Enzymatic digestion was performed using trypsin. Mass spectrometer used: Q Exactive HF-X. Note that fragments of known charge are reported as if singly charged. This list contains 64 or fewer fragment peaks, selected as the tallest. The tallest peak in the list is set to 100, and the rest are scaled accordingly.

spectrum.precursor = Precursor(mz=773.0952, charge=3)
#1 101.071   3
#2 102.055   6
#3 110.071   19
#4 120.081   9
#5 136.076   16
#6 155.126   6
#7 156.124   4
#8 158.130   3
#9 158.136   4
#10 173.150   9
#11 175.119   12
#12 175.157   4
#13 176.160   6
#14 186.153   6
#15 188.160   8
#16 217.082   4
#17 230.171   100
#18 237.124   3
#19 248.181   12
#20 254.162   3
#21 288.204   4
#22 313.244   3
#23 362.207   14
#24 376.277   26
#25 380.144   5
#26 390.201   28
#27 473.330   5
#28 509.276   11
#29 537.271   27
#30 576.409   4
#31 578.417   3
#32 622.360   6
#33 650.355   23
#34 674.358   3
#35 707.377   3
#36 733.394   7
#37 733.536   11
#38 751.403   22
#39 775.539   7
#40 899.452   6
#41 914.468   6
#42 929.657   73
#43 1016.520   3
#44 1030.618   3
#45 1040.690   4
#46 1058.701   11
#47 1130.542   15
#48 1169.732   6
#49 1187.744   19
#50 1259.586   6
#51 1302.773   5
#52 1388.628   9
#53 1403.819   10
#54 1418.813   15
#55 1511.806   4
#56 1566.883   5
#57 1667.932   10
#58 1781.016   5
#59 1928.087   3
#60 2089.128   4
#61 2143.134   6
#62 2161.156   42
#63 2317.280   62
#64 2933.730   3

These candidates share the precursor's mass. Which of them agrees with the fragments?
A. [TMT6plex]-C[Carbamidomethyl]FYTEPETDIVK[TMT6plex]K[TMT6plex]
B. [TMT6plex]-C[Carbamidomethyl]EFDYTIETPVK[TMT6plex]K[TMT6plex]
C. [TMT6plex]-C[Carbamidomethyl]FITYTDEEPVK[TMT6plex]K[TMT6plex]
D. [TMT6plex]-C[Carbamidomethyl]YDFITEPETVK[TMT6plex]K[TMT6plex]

C. Match counts for b and y ions: 6 for A, 6 for B, 19 for C and 4 for D.

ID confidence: almost certain
What each peak is: 102.055: Imm-E | 120.081: Imm-F | 136.076: Imm-Y | 217.082: TD internal | 230.171: cleaved tag | 362.207: a1 | 376.277: y1 | 380.144: YTD internal | 390.201: b1 | 509.276: a2 | 537.271: b2 | 622.360: a3 | 650.355: b3 | 733.394: b4-H2O | 733.536: y2 | 751.403: b4 | 914.468: b5 | 929.657: y4 | 1040.690: y5-H2O | 1058.701: y5 | 1130.542: b7 | 1169.732: y6-H2O | 1187.744: y6 | 1259.586: b8 | 1302.773: y7 | 1388.628: b9 | 1403.819: y8 | 1566.883: y9 | 1667.932: y10 | 1781.016: y11 | 1928.087: y12 | 2317.280: precursor